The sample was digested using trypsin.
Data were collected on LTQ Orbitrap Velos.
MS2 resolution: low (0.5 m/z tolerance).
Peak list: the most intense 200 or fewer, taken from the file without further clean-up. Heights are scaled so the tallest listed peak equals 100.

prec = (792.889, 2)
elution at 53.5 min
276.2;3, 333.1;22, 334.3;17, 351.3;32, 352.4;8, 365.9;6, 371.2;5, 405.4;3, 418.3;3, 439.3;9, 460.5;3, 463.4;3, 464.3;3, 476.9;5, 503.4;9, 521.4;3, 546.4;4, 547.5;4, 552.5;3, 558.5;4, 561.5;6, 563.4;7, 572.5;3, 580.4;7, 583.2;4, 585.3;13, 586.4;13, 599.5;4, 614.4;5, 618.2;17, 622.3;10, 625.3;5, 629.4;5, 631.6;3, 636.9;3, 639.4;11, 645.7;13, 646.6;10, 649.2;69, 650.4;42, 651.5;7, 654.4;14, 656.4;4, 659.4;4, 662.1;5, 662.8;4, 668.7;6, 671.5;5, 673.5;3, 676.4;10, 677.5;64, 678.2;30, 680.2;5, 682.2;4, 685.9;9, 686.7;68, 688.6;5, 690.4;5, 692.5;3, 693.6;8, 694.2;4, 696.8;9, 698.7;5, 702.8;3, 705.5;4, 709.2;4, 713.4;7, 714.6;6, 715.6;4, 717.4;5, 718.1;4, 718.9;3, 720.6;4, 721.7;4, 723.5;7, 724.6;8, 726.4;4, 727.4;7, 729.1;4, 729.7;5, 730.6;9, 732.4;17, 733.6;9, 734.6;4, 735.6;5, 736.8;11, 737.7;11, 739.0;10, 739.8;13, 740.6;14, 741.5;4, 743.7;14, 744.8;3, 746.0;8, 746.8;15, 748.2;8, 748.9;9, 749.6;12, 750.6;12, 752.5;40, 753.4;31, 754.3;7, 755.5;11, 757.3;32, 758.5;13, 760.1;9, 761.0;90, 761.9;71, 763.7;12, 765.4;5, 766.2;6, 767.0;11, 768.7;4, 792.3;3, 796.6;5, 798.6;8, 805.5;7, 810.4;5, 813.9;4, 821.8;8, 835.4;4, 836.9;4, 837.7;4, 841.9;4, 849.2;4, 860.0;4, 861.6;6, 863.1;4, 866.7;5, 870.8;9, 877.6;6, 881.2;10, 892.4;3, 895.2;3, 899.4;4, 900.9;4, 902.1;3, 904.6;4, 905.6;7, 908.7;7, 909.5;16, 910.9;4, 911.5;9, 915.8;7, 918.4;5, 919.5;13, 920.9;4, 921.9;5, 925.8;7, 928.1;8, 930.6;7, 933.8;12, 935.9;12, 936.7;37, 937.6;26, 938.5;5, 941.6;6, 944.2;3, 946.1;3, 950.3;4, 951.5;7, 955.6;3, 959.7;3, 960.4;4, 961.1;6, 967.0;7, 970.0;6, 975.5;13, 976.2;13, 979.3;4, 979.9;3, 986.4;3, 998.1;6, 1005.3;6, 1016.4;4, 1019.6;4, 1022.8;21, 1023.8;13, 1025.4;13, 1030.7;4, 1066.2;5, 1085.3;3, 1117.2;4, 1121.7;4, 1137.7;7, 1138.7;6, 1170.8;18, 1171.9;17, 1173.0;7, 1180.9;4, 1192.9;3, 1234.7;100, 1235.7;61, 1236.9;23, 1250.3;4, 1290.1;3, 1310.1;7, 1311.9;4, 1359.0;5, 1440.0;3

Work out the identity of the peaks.
276.2 -> y_2, 333.1 -> b_3-H2O, 351.3 -> b_3, 352.4 -> b_3 iso1, 405.4 -> y_3, 563.4 -> b_5, 618.2 -> y_10^2, 649.2 -> y_5, 659.4 -> b_6-NH3, 676.4 -> b_6, 686.7 -> y_11^2, 743.7 -> y_12^2, 909.5 -> y_7, 919.5 -> b_8-NH3, 936.7 -> b_8, 937.6 -> b_8 iso1, 1022.8 -> y_8, 1023.8 -> y_8 iso1, 1137.7 -> y_9, 1138.7 -> y_9 iso1, 1234.7 -> y_10, 1235.7 -> y_10 iso1

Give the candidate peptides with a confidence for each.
{"VNHPDLLFPM[Oxidation]EEK": 0.99}

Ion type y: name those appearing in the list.
y2, y3, y5, y7, y8, y9, y10, y11 and y12.

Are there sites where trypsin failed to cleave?
The peptide contains none.

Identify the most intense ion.
The peak at m/z 1234.7 comes from y_10, that is, the last 10 residues (PDLLFPMEEK), charge 1+.